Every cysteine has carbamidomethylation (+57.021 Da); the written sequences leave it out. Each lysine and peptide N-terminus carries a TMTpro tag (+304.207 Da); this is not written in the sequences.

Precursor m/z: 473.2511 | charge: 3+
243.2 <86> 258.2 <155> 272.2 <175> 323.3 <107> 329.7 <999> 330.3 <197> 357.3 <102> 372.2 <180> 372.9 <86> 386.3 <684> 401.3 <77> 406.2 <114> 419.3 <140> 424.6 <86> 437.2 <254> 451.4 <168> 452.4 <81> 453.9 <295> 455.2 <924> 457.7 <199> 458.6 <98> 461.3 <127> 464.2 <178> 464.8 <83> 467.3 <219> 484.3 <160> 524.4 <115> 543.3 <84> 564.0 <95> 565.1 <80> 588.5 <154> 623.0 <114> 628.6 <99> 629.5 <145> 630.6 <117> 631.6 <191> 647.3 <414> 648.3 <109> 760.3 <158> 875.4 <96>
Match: THDLYIQSH (99%)
Mods: only the fixed ones
Formula: C57[13C]7H97N15[15N]2O19
Share of listed intensity explained: 44%
Bonds covered: 7 of 8
Protein: Guanine deaminase (Gda, Q9WTT6)
Position in protein: 232-240
Order taken from the database: S8-H9
Fragment ions: y2 (243.2), b2++ (272.2), b3++ (329.7), b4++ (386.3), b1 (406.2), y4 (484.3), b6++ (524.4), b2 (543.3), b7++ (588.5), b8-H2O++ (623.0), y5 (647.3), y5 13C (648.3), y6 (760.3), y7 (875.4)

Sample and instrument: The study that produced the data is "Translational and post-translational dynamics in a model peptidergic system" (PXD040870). The sample was obtained from Rattus norvegicus. Experimental condition: strain: Sprague Dawley; material: supraoptic nucleus (neuronal cell bodies); group: treatments mixed within TMT plex: control and 48 h water deprivation; fraction: 13. The digestion used trypsin. Tandem mass spectra were obtained on Orbitrap Fusion Lumos by means of CID fragmentation. Expect fragment mass errors of up to 0.5 m/z.